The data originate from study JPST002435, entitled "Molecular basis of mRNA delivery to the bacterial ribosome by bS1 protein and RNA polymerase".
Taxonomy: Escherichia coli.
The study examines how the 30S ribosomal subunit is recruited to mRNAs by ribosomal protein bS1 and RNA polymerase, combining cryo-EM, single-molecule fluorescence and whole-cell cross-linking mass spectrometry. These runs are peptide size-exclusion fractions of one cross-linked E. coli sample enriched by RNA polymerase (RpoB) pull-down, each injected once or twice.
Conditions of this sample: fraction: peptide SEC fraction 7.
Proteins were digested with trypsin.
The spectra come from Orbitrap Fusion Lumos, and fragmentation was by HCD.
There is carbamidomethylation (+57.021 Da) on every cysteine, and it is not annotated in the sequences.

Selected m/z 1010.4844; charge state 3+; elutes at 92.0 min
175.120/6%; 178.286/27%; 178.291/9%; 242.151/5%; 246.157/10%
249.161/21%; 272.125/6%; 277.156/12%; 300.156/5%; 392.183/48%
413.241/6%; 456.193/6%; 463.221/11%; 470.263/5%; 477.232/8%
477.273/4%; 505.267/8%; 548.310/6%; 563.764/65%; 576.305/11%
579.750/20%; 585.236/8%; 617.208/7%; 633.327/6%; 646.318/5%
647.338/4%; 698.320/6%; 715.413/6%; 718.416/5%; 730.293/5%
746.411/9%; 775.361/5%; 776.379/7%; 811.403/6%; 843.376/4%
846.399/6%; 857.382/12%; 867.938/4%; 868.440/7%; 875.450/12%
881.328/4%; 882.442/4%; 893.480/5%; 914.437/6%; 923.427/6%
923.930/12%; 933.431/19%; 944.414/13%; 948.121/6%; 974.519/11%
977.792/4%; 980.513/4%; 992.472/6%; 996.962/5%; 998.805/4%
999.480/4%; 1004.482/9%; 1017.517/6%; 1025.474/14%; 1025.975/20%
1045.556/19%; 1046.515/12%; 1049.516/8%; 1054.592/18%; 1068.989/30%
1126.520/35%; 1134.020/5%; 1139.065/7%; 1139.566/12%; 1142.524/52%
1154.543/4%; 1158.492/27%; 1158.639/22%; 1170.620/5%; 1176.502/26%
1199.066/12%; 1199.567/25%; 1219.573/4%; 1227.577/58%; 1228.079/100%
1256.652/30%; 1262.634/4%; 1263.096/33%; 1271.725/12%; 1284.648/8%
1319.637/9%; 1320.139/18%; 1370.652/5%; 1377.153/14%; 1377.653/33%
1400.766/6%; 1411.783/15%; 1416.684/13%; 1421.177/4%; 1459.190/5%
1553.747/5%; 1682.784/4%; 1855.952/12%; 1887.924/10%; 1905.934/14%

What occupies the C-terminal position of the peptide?
That is arginine (R).

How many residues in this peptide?
26 residues in total.

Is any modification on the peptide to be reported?
No modifications to list.

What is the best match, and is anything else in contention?
LYDLAGLFSGFYEHCPILSAENEEVR, very high, 99%

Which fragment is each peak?
y(1) 175.120; internal-LAG 242.151; a(2) 249.161; b(2) 277.156; internal-DLA 300.156; b(3) 392.183; internal-YDLA 463.221; a(4) 477.273; b(4) 505.267; a(5) 548.310; b(5) 576.305; b(6) 633.327; y(5) 646.318; a(7) 718.416; b(7) 746.411; y(6) 775.361; y(7) 846.399; b(8) 893.480; y(15)++ 923.427; y(15)++ 13C 923.930; y(8) 933.431; b(9) 980.513; b(17)++ 992.472; y(16)++ 996.962; parent-H2O+++ 1004.482; y(17)++ 1025.474; y(17)++ 13C 1025.975; y(9) 1046.515; y(18)++ 1068.989; y(19)-NH3++ 1134.020; y(19)++ 1142.524; y(20)++ 1199.066; y(20)++ 13C 1199.567; y(21)++ 1227.577; y(21)++ 13C 1228.079; y(11) 1256.652; y(22)++ 1263.096; y(23)++ 1319.637; y(23)++ 13C 1320.139; y(24)++ 1377.153; y(24)++ 13C 1377.653; y(12) 1416.684; y(13) 1553.747; y(14) 1682.784

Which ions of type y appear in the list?
y1, y5, y6, y7, y8, y9, y11, y12, y13, y14, y15, y16, y17, y18, y19, y20, y21, y22, y23 and y24.